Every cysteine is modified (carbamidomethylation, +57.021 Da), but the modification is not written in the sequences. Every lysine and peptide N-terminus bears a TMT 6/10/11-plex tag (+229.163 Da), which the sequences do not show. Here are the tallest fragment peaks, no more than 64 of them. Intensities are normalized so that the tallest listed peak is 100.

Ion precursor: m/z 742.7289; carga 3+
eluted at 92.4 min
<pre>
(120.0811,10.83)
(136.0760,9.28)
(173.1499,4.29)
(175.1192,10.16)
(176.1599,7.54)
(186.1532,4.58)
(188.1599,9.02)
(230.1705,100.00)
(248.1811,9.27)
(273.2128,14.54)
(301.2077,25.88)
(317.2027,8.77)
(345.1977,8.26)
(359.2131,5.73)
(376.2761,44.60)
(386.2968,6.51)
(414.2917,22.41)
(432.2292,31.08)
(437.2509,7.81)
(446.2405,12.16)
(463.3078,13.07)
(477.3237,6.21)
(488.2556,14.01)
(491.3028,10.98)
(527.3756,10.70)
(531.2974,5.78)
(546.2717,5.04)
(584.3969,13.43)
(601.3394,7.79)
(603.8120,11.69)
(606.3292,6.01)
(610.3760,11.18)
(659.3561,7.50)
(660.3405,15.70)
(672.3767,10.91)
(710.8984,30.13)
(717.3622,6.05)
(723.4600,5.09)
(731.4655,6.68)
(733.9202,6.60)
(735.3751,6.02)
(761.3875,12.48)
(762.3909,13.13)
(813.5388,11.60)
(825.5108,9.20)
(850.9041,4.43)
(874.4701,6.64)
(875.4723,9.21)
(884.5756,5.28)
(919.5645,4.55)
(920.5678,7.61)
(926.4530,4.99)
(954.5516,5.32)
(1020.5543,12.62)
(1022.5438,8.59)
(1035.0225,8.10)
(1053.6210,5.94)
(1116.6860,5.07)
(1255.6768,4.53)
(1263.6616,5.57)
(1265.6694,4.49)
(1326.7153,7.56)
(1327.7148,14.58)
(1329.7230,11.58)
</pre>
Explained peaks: 230.17 (tag ion) | 376.28 (y1) | 301.21 (b1) | 414.29 (b2) | 273.21 (a1) | 584.40 (b4) | 1020.55 (b8) | 446.24 (y5++) | 603.81 (y8++) | 491.30 (y2) | 120.08 (F immonium) | 527.38 (b3) | 731.47 (b5) | 386.30 (a2) | 717.36 (y4-H2O) | 735.38 (y4) | 606.33 (y3)
Shortlist:
#1 ALLGFSSDVTDREDDK (confidence 0.99)
Molecular formula: C90[13C]8H158N22[15N]2O34 | Calculated mass: 2225.1581 Da | Error: +3.0 ppm | Matched intensity: 43% | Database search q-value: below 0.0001 | Observed mass: 2225.165 Da | Order not shown by the fragments: S6-D8, V9-D11

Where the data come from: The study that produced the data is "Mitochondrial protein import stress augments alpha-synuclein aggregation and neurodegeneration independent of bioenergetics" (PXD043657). Species sampled: Mus musculus. Conditions of this sample: material: spinal cord, Triton X-100 insoluble fraction; extract: 0.5% Triton X-100 insoluble fraction. The peptides come from proteins digested with trypsin. Which instrument? Orbitrap Fusion Lumos.